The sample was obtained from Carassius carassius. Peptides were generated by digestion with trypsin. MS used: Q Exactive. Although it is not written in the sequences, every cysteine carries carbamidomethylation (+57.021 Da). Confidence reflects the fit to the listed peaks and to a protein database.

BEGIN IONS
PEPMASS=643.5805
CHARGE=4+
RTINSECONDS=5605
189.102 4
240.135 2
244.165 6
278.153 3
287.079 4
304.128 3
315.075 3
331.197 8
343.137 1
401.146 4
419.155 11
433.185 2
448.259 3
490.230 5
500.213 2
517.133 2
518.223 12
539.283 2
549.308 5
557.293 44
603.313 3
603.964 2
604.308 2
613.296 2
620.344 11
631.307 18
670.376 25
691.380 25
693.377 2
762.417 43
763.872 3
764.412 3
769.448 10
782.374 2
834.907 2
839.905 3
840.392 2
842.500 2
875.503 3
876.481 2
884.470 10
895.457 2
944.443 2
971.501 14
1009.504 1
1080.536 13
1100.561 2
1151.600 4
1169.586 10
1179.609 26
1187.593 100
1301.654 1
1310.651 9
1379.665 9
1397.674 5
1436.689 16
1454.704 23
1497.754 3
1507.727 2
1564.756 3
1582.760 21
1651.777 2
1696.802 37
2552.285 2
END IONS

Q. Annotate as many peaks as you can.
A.
| m/z | ion |
|---|---|
| 278.15 | y2 |
| 331.20 | a3 |
| 448.26 | y4 |
| 549.31 | y5 |
| 603.31 | y6-17 |
| 603.96 | b19^3+ |
| 620.34 | y6 |
| 691.38 | y7 |
| 762.42 | y8 |
| 782.37 | b7 |
| 839.91 | b18-18^2+ |
| 840.39 | b18-17^2+ |
| 875.50 | y9 |
| 895.46 | b8 |
| 1009.50 | b10 |
| 1080.54 | b11 |
| 1100.56 | y12-17 |
| 1179.61 | b12 |
| 1310.65 | b13 |
| 1379.67 | b14-18 |
| 1397.67 | b14 |
| 1436.69 | b15-18 |
| 1454.70 | b15 |
| 1507.73 | b16-18 |
| 1564.76 | b17-18 |
| 1582.76 | b17 |
| 1696.80 | b18 |

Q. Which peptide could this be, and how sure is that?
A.
1. TKEQASHLGGAVMSGAGNIAAATGLMK: confident

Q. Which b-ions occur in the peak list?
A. b7, b8, b10, b11, b12, b13, b14, b15, b17, b18 and b19.

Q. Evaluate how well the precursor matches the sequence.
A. Calculated m/z: 643.5809; error: -0.6 ppm.

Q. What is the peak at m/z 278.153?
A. The ion y2 gives the peak at m/z 278.153; it corresponds to the last 2 residues (MK), charge 1+.